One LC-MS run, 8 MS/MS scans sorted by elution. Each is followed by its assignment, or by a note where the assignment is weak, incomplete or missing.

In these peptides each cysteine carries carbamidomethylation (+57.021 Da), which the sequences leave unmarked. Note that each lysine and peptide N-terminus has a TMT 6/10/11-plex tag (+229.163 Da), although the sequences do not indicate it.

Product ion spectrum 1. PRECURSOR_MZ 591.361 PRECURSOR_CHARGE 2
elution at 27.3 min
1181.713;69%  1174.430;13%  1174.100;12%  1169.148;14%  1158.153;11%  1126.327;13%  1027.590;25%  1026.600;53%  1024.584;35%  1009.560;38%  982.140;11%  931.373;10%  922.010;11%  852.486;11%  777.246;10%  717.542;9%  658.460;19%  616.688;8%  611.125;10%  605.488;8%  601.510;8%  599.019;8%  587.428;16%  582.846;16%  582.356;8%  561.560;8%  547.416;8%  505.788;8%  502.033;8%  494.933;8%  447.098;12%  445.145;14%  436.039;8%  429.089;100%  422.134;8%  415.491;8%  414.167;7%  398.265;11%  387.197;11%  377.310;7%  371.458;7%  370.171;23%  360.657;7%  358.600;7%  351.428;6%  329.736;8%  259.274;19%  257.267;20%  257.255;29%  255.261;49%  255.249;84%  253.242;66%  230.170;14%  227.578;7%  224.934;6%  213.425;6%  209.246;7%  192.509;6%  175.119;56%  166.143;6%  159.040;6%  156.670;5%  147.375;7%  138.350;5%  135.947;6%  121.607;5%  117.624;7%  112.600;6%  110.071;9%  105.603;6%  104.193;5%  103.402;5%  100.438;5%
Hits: unassigned

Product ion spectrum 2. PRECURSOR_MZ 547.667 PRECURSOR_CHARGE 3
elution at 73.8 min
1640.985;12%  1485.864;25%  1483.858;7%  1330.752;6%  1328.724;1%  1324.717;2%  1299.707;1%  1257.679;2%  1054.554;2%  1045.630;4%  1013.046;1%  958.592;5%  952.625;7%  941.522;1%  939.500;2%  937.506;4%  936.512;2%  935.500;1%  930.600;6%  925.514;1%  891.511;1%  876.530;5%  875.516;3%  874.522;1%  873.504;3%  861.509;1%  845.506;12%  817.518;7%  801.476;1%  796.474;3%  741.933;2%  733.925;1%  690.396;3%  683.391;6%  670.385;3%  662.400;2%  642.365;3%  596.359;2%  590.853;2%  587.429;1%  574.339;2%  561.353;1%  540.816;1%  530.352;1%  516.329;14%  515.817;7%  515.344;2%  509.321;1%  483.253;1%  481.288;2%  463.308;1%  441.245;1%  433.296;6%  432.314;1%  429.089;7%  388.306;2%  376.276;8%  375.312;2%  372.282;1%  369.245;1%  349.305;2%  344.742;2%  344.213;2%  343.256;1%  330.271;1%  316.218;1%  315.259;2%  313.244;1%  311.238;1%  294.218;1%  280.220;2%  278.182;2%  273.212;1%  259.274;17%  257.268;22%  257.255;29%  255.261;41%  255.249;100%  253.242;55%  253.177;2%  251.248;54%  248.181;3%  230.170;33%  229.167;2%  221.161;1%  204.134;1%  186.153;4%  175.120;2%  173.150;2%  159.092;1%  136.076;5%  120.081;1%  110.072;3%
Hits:
* KEELSYGK 90%
Molecular formula: C66[13C]12H128N13[15N]3O21
Calculated mass: 1639.9754 Da
Matched intensity: 18%
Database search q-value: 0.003
Protein's organism: Cyprinodon variegatus
Peak identities:
136.08: immonium Y
230.17: intact tag
294.22: b1++
376.28: y1+
433.30: y2+
587.43: b1+
596.36: y3+
683.39: y4+
796.47: y5+
817.52: a3+
845.51: b3+
925.51: y6+
930.60: a4+
958.59: b4+
1045.63: b5+
1054.55: y7+
1640.99: prec+

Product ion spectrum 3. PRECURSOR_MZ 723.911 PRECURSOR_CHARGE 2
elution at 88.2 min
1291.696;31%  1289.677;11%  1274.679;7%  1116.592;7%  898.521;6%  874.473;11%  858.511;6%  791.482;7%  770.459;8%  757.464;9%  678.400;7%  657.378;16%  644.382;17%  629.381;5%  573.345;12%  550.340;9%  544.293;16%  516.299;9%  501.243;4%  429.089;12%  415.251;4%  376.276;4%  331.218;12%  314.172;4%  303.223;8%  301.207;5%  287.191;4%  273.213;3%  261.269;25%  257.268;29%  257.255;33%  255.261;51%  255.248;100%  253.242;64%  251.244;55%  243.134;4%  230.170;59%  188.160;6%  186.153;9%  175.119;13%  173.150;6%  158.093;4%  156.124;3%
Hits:
* TLEALTANQTR 90%
Molecular formula: C58[13C]4H108N17[15N]O21
Calculated mass: 1445.8041 Da
Matched intensity: 23%
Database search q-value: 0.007
Protein's organism: Cyprinodon variegatus
Peak identities:
158.09: y1-NH3+
175.12: y1+
230.17: intact tag
303.22: a1+
331.22: b1+
501.24: y4-NH3+
573.35: b3+
644.38: b4+
757.46: b5+
858.51: b6+
874.47: y8+
1116.59: y10+

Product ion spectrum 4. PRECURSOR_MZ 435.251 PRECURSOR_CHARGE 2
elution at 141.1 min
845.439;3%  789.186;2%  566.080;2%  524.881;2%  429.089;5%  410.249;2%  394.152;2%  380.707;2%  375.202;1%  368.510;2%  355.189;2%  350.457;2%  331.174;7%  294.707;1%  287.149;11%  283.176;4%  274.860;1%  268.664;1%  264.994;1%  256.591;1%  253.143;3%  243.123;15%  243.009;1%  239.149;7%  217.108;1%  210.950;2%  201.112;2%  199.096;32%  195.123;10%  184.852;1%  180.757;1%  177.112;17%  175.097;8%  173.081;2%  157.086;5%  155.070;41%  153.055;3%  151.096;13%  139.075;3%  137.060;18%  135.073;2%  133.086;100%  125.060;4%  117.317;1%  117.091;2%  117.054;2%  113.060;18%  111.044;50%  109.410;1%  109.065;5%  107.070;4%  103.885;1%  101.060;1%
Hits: no peptide assigned

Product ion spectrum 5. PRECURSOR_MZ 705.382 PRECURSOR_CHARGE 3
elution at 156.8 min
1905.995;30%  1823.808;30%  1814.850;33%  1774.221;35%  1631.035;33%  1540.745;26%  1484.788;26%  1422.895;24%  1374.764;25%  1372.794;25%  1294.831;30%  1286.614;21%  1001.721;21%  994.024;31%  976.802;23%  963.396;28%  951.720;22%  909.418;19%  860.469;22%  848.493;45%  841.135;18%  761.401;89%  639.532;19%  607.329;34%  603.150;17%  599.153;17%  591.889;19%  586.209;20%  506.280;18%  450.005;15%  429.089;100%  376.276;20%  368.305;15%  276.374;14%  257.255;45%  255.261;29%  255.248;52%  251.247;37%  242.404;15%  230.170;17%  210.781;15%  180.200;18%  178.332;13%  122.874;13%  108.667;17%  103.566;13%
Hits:
* FETPGVMQFTLEEK 80%
Peak identities:
230.17: intact tag
376.28: y1+
506.28: b2+
607.33: b3+
761.40: b5+
848.49: y5+
860.47: b6+

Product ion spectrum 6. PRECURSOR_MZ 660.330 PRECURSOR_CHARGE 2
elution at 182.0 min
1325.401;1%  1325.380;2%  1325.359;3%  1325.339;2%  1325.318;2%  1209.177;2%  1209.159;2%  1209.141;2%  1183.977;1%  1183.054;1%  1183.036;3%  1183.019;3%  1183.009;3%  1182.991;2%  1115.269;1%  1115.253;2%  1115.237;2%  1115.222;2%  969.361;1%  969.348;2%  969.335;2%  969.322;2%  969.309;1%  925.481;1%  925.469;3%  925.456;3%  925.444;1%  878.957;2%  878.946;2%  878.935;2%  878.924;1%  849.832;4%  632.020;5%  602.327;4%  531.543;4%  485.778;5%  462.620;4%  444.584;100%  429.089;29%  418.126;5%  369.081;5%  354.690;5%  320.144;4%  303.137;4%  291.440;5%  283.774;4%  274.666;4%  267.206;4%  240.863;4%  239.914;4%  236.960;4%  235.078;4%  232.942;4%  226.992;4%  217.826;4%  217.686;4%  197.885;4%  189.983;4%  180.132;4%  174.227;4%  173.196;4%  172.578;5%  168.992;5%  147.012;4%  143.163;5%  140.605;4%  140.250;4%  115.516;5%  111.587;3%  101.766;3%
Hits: unknown

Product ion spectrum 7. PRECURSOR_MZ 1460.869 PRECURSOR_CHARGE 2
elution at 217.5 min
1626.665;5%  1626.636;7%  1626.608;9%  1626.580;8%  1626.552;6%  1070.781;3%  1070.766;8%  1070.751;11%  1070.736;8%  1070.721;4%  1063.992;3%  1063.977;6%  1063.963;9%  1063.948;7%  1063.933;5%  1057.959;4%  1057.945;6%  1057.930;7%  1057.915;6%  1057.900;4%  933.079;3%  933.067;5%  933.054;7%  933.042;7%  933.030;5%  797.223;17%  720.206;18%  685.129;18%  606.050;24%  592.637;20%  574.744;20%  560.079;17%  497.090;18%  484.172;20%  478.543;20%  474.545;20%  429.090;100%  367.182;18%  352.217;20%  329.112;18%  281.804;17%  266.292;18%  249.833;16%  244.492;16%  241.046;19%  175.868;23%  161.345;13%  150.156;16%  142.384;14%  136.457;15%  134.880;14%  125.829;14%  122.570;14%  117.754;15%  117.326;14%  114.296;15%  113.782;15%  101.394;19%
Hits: unidentified

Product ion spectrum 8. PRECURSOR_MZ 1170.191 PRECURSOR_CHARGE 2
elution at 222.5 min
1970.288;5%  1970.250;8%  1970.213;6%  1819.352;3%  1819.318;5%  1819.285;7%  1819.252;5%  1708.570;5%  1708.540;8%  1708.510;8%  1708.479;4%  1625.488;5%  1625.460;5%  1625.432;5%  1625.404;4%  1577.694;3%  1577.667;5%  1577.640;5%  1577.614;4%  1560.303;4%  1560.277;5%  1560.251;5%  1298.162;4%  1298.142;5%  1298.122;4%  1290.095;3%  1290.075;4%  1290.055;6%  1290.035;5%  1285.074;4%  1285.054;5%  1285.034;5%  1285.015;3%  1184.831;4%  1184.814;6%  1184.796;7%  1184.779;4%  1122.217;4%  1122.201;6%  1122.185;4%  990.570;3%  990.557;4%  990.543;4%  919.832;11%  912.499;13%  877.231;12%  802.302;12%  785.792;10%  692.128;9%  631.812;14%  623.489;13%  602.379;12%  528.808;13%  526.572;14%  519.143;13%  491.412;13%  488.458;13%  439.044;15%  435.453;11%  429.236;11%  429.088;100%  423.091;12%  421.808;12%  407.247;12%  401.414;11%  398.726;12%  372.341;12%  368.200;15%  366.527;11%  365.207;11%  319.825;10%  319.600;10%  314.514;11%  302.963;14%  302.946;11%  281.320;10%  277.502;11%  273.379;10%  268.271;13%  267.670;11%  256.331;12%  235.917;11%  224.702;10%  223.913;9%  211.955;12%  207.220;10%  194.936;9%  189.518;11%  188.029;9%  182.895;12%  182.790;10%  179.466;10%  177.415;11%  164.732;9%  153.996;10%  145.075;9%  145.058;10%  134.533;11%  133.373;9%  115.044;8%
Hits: no reliable match

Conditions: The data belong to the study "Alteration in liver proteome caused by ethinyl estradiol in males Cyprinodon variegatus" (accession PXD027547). The sample analysed here came from Cyprinodon variegatus. The study asks how the synthetic estrogen ethinyl estradiol changes the liver proteome of adult male sheepshead minnow. Fish were exposed to 100 ng/L ethinyl estradiol or a DMSO solvent control for 7 days. Five pools per treatment, each of three fish, were labelled in one TMT10-plex set and split into 8 fractions. Conditions of this sample: run type: fraction series; material: liver; sex: male; TMT mix: 5 ethinyl estradiol 100 ng/L pools and 5 solvent control (DMSO) pools; time: 7 days exposure. Protein digestion was performed with trypsin. Recorded on LTQ Orbitrap Elite.